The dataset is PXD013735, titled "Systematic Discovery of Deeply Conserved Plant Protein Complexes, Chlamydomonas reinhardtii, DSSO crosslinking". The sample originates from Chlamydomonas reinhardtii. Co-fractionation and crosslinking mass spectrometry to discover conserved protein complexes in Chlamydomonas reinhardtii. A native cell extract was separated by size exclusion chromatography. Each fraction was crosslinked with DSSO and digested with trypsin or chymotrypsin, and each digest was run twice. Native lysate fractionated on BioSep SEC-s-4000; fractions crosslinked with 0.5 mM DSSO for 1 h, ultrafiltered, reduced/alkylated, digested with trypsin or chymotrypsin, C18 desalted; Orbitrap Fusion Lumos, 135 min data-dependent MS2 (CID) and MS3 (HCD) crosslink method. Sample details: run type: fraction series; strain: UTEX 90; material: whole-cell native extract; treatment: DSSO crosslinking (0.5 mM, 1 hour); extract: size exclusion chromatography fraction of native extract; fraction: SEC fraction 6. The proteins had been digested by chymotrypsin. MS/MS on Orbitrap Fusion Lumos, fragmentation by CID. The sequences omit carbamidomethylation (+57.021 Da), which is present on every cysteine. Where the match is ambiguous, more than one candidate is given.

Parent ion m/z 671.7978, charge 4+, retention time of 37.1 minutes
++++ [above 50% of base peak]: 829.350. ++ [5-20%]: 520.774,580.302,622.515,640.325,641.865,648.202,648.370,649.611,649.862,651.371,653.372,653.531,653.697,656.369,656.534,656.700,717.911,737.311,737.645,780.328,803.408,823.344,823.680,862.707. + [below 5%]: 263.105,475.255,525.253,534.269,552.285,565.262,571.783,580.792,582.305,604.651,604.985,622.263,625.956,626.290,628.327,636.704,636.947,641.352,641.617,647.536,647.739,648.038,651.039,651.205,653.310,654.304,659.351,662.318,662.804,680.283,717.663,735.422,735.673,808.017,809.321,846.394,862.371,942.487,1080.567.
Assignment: VVFEGEDDKASGRPGM(ox)PSEDM(ox)GRW
Confidence: 0.90
Modifications: oxidation on M16 and oxidation on M21; Formula: C112H170N32O41S2; Precursor error: -0.8 ppm; Protein match: valine--tRNA ligase (CHLRE_12g537100v5, A0A2K3D577); Residues: 757-780; Taxon: Chlamydomonas reinhardtii; Neutral mass: 2683.162 Da; Residues the ladder does not order: G5-D7, D8-M16, P17-S18, M21-W24
Fragment annotation:
| m/z | ion |
|---|---|
| 475.255 | b_4 |
| 565.262 | y_4 |
| 622.263 | y_22^4 |
| 622.515 | y_22^4 isotope |
| 625.956 | b_18^3 |
| 626.290 | b_18^3 isotope |
| 636.947 | y_17^3 |
| 680.283 | y_5 |
| 737.311 | y_20^3 |
| 737.645 | y_20^3 isotope |
| 780.328 | y_21^3 |
| 809.321 | y_6 |
| 829.350 | y_22^3 |
| 846.394 | b_16^2 |
| 862.371 | y_23^3 |
| 862.707 | y_23^3 isotope |